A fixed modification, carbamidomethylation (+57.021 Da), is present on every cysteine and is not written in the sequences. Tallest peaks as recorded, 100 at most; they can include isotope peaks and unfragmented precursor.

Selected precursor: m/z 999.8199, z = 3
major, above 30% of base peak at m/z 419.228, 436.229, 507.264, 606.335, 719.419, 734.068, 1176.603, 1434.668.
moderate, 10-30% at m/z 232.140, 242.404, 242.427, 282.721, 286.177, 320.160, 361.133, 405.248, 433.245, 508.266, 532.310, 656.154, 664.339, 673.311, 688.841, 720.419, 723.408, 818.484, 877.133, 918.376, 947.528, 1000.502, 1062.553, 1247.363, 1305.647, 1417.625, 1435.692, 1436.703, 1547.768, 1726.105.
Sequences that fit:
#1 ITAFVPNDGCLNFIEENDEVLVAGFGR at M+1 - high, 90%
Modifications: only the fixed ones; Molecular formula: C133H202N34O43S; Calculated mass: 2995.4386 Da; Species: Homo sapiens; Residues the ladder does not order: I1-A3, P6-F13, G24-F25, G26-R27
Fragment matches: y5 507.26 | y7 719.42 | y4 436.23 | y6 606.34 | TAFV internal 419.23 | y13 1434.67 | y11 1176.60 | y9 947.53 | b5 532.31 | y8 818.48 | y10 1062.55 | a4 405.25 | y12 1305.65 | y7 iso1 720.42 | y14 1547.77 | y5 iso1 508.27 | b4 433.25 | y2 232.14 | TAF internal 320.16 | b3 286.18

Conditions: organism=Homo sapiens. Experimental condition: strain: HCA2-hTert; material: primary fibroblasts; genotype: ATG5 knockout; treatment: heavy SILAC labeling (13C6 Arg, 13C6 Lys); time: 4 days of labeling; medium: SILAC MEM with 15% dialyzed FBS; setting: confluent quiescent culture; fraction: 1. Cleavage enzyme: trypsin. Peptides were fragmented with HCD.